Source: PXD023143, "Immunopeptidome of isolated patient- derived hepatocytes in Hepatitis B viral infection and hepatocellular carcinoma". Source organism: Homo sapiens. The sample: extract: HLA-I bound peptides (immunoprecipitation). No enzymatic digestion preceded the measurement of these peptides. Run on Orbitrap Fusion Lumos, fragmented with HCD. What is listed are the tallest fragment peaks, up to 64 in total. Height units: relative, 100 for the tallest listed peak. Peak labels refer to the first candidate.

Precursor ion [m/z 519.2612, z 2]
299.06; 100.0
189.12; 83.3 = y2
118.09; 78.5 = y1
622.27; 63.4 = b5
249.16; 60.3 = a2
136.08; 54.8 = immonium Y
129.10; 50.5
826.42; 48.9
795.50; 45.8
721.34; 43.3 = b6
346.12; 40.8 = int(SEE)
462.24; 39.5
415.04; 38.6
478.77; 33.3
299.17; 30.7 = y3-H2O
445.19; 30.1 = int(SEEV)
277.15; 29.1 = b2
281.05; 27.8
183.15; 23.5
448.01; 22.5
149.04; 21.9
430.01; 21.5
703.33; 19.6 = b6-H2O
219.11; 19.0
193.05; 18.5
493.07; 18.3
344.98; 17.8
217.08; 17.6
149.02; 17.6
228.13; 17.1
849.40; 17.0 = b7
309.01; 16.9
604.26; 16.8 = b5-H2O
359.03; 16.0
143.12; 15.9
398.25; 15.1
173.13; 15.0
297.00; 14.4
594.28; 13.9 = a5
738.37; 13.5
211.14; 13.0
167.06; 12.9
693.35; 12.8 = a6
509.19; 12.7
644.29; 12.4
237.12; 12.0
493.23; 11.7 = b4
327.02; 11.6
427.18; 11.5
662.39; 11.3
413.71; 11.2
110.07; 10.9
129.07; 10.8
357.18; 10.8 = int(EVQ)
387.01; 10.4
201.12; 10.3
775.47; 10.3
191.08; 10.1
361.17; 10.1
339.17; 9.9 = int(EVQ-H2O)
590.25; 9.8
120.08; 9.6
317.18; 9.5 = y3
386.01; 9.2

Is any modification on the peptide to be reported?
None.

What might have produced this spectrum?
{"YLSEEVQAV": "99%"}

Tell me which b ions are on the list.
b2, b4, b5, b6 and b7.

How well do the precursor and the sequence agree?
The calculated value is m/z 519.2611, and the resulting error is +0.2 ppm.

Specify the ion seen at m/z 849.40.
Peak at m/z 849.40, assigned b7: the first 7 residues (YLSEEVQ), charge 1+.